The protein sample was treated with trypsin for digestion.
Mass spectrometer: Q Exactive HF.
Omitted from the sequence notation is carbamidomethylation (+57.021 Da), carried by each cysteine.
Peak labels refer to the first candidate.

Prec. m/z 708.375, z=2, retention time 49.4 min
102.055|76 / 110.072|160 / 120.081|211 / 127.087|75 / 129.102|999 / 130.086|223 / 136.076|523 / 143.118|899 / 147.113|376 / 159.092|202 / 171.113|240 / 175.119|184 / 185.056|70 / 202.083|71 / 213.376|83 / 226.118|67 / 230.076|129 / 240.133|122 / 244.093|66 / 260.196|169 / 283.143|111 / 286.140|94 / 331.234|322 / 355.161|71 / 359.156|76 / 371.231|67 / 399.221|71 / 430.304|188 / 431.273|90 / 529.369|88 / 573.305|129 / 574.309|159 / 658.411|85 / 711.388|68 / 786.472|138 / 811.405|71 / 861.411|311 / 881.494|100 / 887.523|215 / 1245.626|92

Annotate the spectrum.
y1 (147.113) | y2 (260.196) | y3 (331.234) | y4 (430.304) | y5 (529.369) | y6 (658.411) | y7 (786.472) | y8 (887.523) | y11 (1245.626) | b2 (171.113) | b3 (286.140) | y1-H2O (129.102) | y1-NH3 (130.086) | a2 (143.118) | internal-DN-CO (202.083) | internal-DN (230.076) | internal-NE (244.093) | internal-ETQ (359.156) | internal-EVVA (399.221) | imm(E) (102.055)

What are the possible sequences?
{"GIDNETQEVVAIK": "99%"}

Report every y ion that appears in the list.
y1, y2, y3, y4, y5, y6, y7, y8 and y11.